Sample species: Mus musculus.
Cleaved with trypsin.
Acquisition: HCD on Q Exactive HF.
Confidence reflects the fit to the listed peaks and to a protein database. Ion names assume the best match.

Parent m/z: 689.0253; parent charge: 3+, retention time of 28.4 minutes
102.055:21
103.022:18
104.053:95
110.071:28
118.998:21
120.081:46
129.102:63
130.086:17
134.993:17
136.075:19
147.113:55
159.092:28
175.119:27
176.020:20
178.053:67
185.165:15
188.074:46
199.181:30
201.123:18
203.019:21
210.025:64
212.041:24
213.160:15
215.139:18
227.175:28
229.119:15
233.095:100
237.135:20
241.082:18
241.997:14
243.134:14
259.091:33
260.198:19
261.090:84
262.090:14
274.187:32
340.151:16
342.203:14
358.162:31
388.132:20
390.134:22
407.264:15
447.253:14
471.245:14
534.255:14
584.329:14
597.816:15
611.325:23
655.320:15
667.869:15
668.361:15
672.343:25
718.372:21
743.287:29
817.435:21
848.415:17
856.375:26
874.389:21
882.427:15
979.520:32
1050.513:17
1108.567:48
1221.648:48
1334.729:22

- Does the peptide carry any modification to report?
  No reportable modification.

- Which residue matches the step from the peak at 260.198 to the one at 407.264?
  Here the gap is 147.066, a match for phenylalanine (F) with its residue mass of 147.068.

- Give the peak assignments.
  147.113: y1 +K, 260.198: y2 +I, 407.264: y3 +F, 979.520: y8, 1108.567: y9 +E, 1221.648: y10 +L, 611.325: y10^2, 1334.729: y11 +L, 667.869: y11^2, 261.090: b2 +ME, 390.134: b3 +E, 129.102: y1-H2O, 130.086: y1-NH3, 233.095: a2, 340.151: internal-EEV-H2O, 342.203: internal-EVL, 358.162: internal-EEV, 388.132: internal-EEE, 471.245: internal-EEVL, 102.055: imm. E, 104.053: imm. M, 120.081: imm. F

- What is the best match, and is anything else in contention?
  MEEEVLLLEDQNSKFIK (prob. 99%)

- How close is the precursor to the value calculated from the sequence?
  Against the calculated m/z of 689.0222, the error is +4.4 ppm.

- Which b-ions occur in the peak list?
  b2 and b3.

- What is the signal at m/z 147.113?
  That's y1 at m/z 147.113, in other words the last residue (K), charge 1+.

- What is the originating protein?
  Myosin-10 (Myh10, Q61879), residues 983 to 999.